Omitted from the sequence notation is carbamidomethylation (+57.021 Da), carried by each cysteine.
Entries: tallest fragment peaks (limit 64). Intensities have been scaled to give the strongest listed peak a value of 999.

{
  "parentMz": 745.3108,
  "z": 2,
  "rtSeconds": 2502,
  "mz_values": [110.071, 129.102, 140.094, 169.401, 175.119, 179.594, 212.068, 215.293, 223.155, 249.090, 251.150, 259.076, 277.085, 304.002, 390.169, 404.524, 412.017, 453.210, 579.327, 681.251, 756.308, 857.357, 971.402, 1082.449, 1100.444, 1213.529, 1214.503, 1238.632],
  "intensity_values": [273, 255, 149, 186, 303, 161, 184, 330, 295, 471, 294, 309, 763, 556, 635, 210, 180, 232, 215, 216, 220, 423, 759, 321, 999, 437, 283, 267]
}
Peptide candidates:
- M[Oxidation]EIENTTSDYDR, 0.99
Calculated mass: 1488.6039 Da
Precursor mass error: +2.1 ppm
Matched intensity: 59%
Backbone bonds with an ion: 7 of 11
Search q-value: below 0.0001
From protein: Chaperonin GroEL (groEL, A0AAI8QI73)
Protein positions: 350-361
Stretches of unproven order: M1-E2, T7-D9, Y10-D11
Labelled peaks:
y9	1100.444
b2	277.085
y8	971.402
b3	390.169
a2	249.090
y10	1213.529
y7	857.357
y9-H2O	1082.449
b2-H2O	259.076
y1	175.119
y3	453.210
y6	756.308

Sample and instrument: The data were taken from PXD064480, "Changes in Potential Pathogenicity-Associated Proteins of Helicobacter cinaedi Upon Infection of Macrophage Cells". The sample was sourced from Helicobacter cinaedi CCUG 18818 = ATCC BAA-847. The sample: strain: ATCC BAA-847. Digestion protease: trypsin. Data were collected on Q Exactive HF.